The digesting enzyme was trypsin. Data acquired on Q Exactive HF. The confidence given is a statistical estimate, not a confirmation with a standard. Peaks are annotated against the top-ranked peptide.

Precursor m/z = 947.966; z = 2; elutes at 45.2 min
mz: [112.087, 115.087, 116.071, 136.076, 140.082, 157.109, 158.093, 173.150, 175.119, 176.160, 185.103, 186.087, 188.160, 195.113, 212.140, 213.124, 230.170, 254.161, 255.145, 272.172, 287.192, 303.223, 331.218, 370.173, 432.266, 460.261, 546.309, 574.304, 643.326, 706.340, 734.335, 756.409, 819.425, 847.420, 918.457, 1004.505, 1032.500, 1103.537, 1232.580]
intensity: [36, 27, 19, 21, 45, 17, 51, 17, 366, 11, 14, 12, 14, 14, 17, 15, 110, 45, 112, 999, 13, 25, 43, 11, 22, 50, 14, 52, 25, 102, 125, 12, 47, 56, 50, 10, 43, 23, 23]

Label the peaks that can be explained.
175.12  y1 +R
272.17  y2 +P
331.22  b1 +[TMT6plex]-T
460.26  b2 +E
574.30  b3 +N
734.34  b4 +C[Carbamidomethyl]
847.42  b5 +I
918.46  b6 +A
1032.50  b7 +N
1103.54  b8 +A
1232.58  b9 +E
157.11  y1-H2O
158.09  y1-NH3
254.16  y2-H2O
255.15  y2-NH3
370.17  y3-NH3
303.22  a1
432.27  a2
546.31  a3
706.34  a4
819.43  a5
1004.51  a7
186.09  int AN
112.09  imm(R-NH3)
136.08  imm(Y)
230.17  tag ion

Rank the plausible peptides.
[TMT6plex]-TENC[Carbamidomethyl]IANAEYIDPR
Assignment confidence: near certain, 99%

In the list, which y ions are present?
y1 and y2.

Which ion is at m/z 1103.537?
At m/z 1103.537: b8, corresponding to the first 8 residues (TENCIANA), charge 1+.